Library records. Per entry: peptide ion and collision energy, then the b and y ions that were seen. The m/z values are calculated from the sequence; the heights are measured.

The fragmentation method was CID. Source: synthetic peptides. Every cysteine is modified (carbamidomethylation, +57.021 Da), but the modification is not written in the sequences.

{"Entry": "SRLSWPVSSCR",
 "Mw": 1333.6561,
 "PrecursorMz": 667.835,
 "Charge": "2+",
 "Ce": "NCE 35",
 "peakList": [[705.33,100,"y6"],[1091.53,60,"y9"],[630.34,47,"b5"],[978.45,31,"y8"],[826.46,30,"b7"],[891.41,27,"y7"],[546.27,26,"y9++"],[624.32,17,"y10++"],[509.21,14,"y4"],[1160.55,14,"b10"],[244.14,13,"b2"],[444.26,12,"b4"],[913.49,11,"b8"],[422.18,10,"y3"],[1000.52,9,"b9"],[608.28,8,"y5"],[580.78,7,"b10++"],[446.21,7,"y7++"],[357.22,6,"b3"],[457.25,6,"b8++"],[353.17,5,"y6++"],[335.15,5,"y2"],[727.39,3,"b6"],[364.20,2,"b6++"],[500.76,2,"b9++"]]}

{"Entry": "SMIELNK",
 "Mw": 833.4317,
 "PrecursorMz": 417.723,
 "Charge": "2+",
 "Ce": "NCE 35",
 "peakList": [[616.37,100,"y5"],[219.08,29,"b2"],[503.28,19,"y4"],[374.21,6,"y6++"],[374.24,6,"y3"],[332.16,6,"b3"],[308.69,4,"y5++"],[461.21,3,"b4"],[261.16,2,"y2"],[688.33,2,"b6"],[574.29,2,"b5"],[747.41,1,"y6"],[147.11,1,"y1"]]}

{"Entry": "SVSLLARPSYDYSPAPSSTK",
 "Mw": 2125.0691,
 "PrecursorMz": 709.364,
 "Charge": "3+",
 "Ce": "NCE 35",
 "peakList": [[687.37,100,"y7"],[720.36,65,"b13++"],[870.43,54,"y16++"],[676.85,49,"b12++"],[700.32,45,"y13++"],[778.37,33,"y14++"],[727.45,33,"b7"],[774.40,32,"y8"],[344.19,24,"y7++"],[519.28,18,"y5"],[595.31,11,"b11++"],[500.31,10,"b5"],[387.70,10,"y8++"],[590.31,9,"y6"],[1189.62,8,"b11"],[937.46,7,"y9"],[1439.72,7,"b13"],[469.23,5,"y9++"],[1352.68,5,"b12"],[571.34,5,"b6"],[990.49,5,"b19++"],[911.53,4,"b9"],[608.28,4,"y11++"],[1052.49,4,"y10"],[1074.59,3,"b10"],[364.23,2,"b7++"],[768.89,2,"b14++"],[939.97,2,"b18++"],[274.14,2,"b3"],[1399.64,1,"y13"],[526.75,1,"y10++"],[852.93,1,"b16++"],[260.14,1,"y5++"],[896.45,1,"b17++"],[422.22,1,"y4"],[456.27,1,"b9++"],[335.19,1,"y3"],[824.50,1,"b8"],[248.16,1,"y2"],[1215.55,1,"y11"],[1302.58,1,"y12"]]}

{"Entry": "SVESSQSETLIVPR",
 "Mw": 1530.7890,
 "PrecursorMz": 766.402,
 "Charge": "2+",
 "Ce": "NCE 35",
 "peakList": [[371.24,100,"y3"],[1161.56,64,"b11"],[1260.63,57,"b12"],[272.17,56,"y2"],[484.32,26,"y4"],[914.53,16,"y8"],[698.46,13,"y6"],[1048.48,13,"b10"],[673.35,12,"y12++"],[597.41,9,"y5"],[827.50,8,"y7"],[1216.65,8,"y11"],[1042.59,7,"y9"],[618.27,5,"b6"],[1129.62,5,"y10"],[834.35,4,"b8"],[705.30,4,"b7"],[935.40,4,"b9"],[316.15,3,"b3"],[403.18,2,"b4"],[1357.68,1,"b13"],[1345.70,1,"y12"],[490.21,1,"b5"],[565.31,1,"y10++"],[414.25,1,"y7++"],[608.83,1,"y11++"]]}

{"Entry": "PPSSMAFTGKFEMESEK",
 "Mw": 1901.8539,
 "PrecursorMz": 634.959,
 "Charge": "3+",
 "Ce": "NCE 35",
 "peakList": [[903.41,100,"y16++"],[899.38,30,"y7"],[854.88,26,"y15++"],[623.27,24,"y5"],[514.24,20,"y8++"],[571.25,16,"b6"],[811.37,14,"y14++"],[752.31,12,"y6"],[593.28,11,"y10++"],[878.88,10,"b16++"],[718.32,9,"b7"],[819.37,7,"b8"],[814.36,6,"b15++"],[1004.49,6,"b10"],[702.33,6,"y12++"],[542.75,6,"y9++"],[770.84,5,"b14++"],[363.19,5,"y3"],[876.39,5,"b9"],[282.14,4,"b3"],[450.19,4,"y7++"],[1084.50,4,"y9"],[492.23,3,"y4"],[666.81,3,"y11++"],[500.22,3,"b5"],[1027.48,3,"y8"],[767.85,2,"y13++"],[576.28,2,"b11++"],[1185.55,2,"y10"],[502.75,2,"b10++"],[706.32,2,"b13++"],[276.16,1,"y2"],[640.80,1,"b12++"],[369.18,1,"b4"],[1332.61,1,"y11"],[195.11,1,"b2"],[1151.56,1,"b11"],[312.14,1,"y5++"],[1403.65,1,"y12"],[1411.64,1,"b13"],[182.10,1,"y3++"],[1280.60,1,"b12"]]}

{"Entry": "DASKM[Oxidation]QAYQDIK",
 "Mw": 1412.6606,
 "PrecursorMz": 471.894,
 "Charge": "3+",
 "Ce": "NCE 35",
 "peakList": [[614.31,100,"y10++"],[666.35,23,"y5"],[374.67,11,"b7++"],[260.20,10,"y2"],[187.07,9,"b2"],[503.28,7,"y4"],[570.79,6,"y9++"],[577.74,6,"b10++"],[375.22,5,"y3"],[333.68,4,"y5++"],[737.38,3,"y6"],[456.20,3,"b8++"],[339.15,3,"b6++"],[748.33,2,"b7"],[677.29,2,"b6"],[520.23,1,"b9++"],[274.10,1,"b3"],[634.28,1,"b11++"],[369.20,1,"y6++"],[506.74,1,"y8++"],[147.11,1,"y1"],[549.23,1,"b5"],[275.12,1,"b5++"],[188.12,1,"y3++"],[911.39,1,"b8"],[649.82,1,"y11++"],[402.20,1,"b4"],[252.14,1,"y4++"],[1012.48,1,"y8"],[865.44,1,"y7"],[1140.57,1,"y9"]]}

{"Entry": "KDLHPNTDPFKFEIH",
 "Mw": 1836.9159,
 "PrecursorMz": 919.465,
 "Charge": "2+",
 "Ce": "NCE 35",
 "peakList": [[841.93,100,"b14++"],[797.90,47,"y13++"],[494.27,35,"b4"],[855.42,22,"y14++"],[672.83,16,"y11++"],[673.37,16,"y5"],[785.39,14,"b13++"],[545.27,9,"y4"],[921.44,6,"b8"],[741.36,4,"y12++"],[806.42,3,"b7"],[705.37,3,"b6"],[398.20,3,"y3"],[720.87,3,"b12++"],[269.16,3,"y2"],[647.33,2,"b11++"],[820.44,2,"y6"],[357.21,2,"b3"],[591.32,1,"b5"],[459.25,1,"y7++"],[509.75,1,"b9++"],[583.29,1,"b10++"],[516.76,1,"y8++"],[624.31,1,"y10++"],[917.49,1,"y7"],[567.28,1,"y9++"],[461.22,1,"b8++"]]}